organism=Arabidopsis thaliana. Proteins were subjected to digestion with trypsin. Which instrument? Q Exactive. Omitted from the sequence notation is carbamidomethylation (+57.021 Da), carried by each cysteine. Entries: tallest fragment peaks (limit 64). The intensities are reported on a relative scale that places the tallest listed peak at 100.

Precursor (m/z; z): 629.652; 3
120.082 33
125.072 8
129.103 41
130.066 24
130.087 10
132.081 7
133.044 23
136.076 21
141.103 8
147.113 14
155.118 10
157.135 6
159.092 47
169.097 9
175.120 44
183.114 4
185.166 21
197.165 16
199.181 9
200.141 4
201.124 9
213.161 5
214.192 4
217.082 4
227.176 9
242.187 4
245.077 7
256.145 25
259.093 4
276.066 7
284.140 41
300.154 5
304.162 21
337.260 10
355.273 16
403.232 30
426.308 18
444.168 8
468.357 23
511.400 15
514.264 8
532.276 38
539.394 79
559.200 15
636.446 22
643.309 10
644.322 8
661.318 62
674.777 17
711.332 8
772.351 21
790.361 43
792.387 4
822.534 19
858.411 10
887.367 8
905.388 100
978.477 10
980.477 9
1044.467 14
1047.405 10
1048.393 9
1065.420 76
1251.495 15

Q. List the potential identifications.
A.
#1 KLILAPWCDEEEVER, 0.99

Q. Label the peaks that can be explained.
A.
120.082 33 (?)
125.072 8 (?)
129.103 41 (?)
130.066 24 (?)
130.087 10 (?)
132.081 7 (?)
133.044 23 (imm. C(cam))
136.076 21 (?)
141.103 8 (int AP-CO)
147.113 14 (?)
155.118 10 (?)
157.135 6 (?)
159.092 47 (imm. W)
169.097 9 (int AP)
175.120 44 (y1)
183.114 4 (?)
185.166 21 (?)
197.165 16 (?)
199.181 9 (int LI-CO)
200.141 4 (?)
201.124 9 (?)
213.161 5 (?)
214.192 4 (a2)
217.082 4 (int DE-CO)
227.176 9 (int LI)
242.187 4 (b2)
245.077 7 (int DE)
256.145 25 (int PW-CO)
259.093 4 (int EE)
276.066 7 (int CD)
284.140 41 (int PW)
300.154 5 (?)
304.162 21 (y2)
337.260 10 (b3-H2O)
355.273 16 (b3)
403.232 30 (y3)
426.308 18 (?)
444.168 8 (?)
468.357 23 (b4)
511.400 15 (a5)
514.264 8 (y4-H2O)
532.276 38 (y4)
539.394 79 (b5)
559.200 15 (int PWCD)
636.446 22 (b6)
643.309 10 (y5-H2O)
644.322 8 (?)
661.318 62 (y5)
674.777 17 (y10(2+))
711.332 8 (?)
772.351 21 (y6-H2O)
790.361 43 (y6)
792.387 4 (b13(2+))
822.534 19 (b7)
858.411 10 (?)
887.367 8 (?)
905.388 100 (y7)
978.477 10 (?)
980.477 9 (?)
1044.467 14 (?)
1047.405 10 (y8-H2O)
1048.393 9 (y8-NH3)
1065.420 76 (y8)
1251.495 15 (y9)